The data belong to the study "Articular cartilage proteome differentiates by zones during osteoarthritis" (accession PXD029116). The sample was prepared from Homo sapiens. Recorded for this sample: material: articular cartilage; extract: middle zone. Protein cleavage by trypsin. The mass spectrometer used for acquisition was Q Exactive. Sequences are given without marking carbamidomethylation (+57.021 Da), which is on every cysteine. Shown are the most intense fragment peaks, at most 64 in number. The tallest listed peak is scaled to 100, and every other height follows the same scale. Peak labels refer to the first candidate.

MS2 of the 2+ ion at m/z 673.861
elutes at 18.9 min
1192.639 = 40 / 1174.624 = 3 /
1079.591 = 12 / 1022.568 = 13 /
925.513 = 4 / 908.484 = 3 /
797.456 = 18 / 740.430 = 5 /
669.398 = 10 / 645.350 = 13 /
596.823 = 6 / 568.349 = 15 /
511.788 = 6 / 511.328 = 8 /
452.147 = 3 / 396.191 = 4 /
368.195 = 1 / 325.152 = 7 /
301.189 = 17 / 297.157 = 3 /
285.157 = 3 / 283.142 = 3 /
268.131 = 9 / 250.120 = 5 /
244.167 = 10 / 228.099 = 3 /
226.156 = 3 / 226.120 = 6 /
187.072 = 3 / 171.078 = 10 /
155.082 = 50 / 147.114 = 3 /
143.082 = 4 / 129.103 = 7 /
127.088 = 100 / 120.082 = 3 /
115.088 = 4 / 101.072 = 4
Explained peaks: 147.11 -> y1, 244.17 -> y2, 301.19 -> y3, 511.33 -> y5, 568.35 -> y6, 669.40 -> y7, 740.43 -> y8, 797.46 -> y9, 925.51 -> y10, 1022.57 -> y11, 511.79 -> y11²⁺, 1079.59 -> y12, 1192.64 -> y13, 596.82 -> y13²⁺, 645.35 -> y14²⁺, 155.08 -> b2, 268.13 -> b3, 325.15 -> b4, 129.10 -> y1-H2O, 226.16 -> y2-H2O, 908.48 -> y10-NH3, 1174.62 -> y13-H2O, 250.12 -> b3-H2O, 127.09 -> a2, 297.16 -> a4, 143.08 -> internal-P[+15.9949]G-CO, 171.08 -> internal-P[+15.9949]G, 226.12 -> internal-PQ, 283.14 -> internal-GPQ, 396.19 -> internal-P[+15.9949]GPQ, 101.07 -> Q immonium
Best candidate: GPP[+15.9949]GPQGATGPLGPK
How sure: 90%
Calculated mass: 1345.6990 Da
Matched intensity: 95%
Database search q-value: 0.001
From protein: Collagen alpha-1(II) chain (COL2A1, P02458)
Protein positions: 438-452
Neutral mass: 1345.707 Da